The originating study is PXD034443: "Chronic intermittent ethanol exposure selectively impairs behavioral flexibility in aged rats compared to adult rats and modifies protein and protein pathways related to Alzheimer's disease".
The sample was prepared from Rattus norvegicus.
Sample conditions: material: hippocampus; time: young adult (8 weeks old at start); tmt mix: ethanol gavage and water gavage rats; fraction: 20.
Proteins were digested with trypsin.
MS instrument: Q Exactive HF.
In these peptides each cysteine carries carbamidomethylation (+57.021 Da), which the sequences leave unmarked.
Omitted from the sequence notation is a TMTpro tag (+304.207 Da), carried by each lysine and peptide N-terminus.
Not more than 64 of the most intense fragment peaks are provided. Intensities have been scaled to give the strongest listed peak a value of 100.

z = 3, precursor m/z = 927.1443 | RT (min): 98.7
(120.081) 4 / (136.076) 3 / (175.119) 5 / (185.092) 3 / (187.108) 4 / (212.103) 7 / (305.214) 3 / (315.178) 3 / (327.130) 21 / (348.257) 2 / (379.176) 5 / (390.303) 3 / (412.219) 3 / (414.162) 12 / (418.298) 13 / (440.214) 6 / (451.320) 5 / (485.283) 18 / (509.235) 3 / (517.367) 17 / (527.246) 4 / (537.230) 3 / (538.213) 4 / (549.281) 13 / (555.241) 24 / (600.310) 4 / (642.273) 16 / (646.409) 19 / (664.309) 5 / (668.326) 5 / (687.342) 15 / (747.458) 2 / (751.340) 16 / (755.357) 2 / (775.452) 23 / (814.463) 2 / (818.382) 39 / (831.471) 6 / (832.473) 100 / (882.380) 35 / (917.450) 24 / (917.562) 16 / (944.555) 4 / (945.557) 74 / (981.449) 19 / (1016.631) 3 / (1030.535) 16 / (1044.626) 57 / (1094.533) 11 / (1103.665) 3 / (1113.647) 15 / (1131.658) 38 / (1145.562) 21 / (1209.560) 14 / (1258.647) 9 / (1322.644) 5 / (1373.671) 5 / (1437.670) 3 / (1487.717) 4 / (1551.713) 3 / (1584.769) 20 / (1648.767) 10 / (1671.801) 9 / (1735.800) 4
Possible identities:
* LVEEGIVSPNDLDLVMSDGLGM[Oxidation]R - 0.99
Calculated monoisotopic mass: 2778.4104 Da
Precursor mass error: +0.2 ppm
Bonds covered: 20 of 22
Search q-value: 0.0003
Organism: Rattus norvegicus
Precursor neutral mass: 2778.411 Da
Residues the ladder does not order: G19-L20, G21-M22
Fragment matches:
mz,ion
175.119,y1
185.092,int SP
187.108,int VS
212.103,int PN
305.214,whole tag
315.178,y3-CH4SO
327.130,int PND
379.176,y3
390.303,a1
414.162,int SPND
418.298,b1
440.214,int PNDL
485.283,y5-CH4SO
517.367,b2
549.281,y5
555.241,int PNDLD
600.310,y6-CH4SO
646.409,b3
664.309,y6
668.326,int PNDLDL
687.342,y7-CH4SO
747.458,a4
751.340,y7
775.452,b4
814.463,b5-H2O
818.382,y8-CH4SO
832.473,b5
882.380,y8
917.450,y9-CH4SO
917.562,a6
945.557,b6
981.449,y9
1016.631,a7
1030.535,y10-CH4SO
1044.626,b7
1094.533,y10
1103.665,a8
1113.647,b8-H2O
1131.658,b8
1145.562,y11-CH4SO
1209.560,y11
1258.647,y12-CH4SO
1322.644,y12
1373.671,y13-CH4SO
1437.670,y13
1487.717,y14-CH4SO
1551.713,y14
1584.769,y15-CH4SO
1648.767,y15
1671.801,y16-CH4SO
1735.800,y16